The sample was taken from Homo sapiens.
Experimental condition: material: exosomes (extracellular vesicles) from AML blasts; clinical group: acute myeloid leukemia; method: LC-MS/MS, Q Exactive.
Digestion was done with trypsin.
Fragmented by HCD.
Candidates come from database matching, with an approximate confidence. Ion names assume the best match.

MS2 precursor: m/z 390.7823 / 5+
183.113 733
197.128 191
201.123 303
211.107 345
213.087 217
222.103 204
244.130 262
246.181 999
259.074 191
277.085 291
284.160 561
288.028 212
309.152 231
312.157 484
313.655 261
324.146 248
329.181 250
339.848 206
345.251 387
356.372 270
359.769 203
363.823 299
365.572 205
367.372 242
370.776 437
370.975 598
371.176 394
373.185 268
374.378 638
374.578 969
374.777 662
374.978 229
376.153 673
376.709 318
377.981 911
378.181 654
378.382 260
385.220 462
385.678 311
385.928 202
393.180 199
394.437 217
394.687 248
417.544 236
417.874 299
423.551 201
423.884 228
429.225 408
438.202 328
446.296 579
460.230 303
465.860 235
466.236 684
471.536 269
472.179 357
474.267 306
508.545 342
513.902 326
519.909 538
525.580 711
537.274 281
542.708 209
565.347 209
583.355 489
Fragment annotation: 213.087 b2-CH4SO, 246.181 y2, 259.074 b2-H2O, 277.085 b2, 312.157 b3-CH4SO, 345.251 y3, 376.153 b3, 376.709 y6-NH3++, 377.981 p-CH4SO^5, 378.181 p-CH4SO^5 isotope, 378.382 p-CH4SO^5 2nd isotope, 385.220 y6++, 429.225 y10+++, 446.296 y4, 525.580 y12+++, 565.347 y5-H2O, 583.355 y5
Possible sequences:
#1 M(+15.99)EVC(+57.02)ENHQHWHTVVK (99%)
PTMs: oxidation on M1 and carbamidomethylation on C4; Elemental formula: C83H124N26O25S2; Calculated mass: 1948.8672 Da; Mass error: +4.0 ppm; Matched intensity: 34%; Cleavages seen: 8 of 14; Protein match: Amyloid beta precursor like protein 2 (APLP2, Q06481); Location: 157-171; Order not shown by the fragments: M1-E2, C4-E5, N6-H9, V14-K15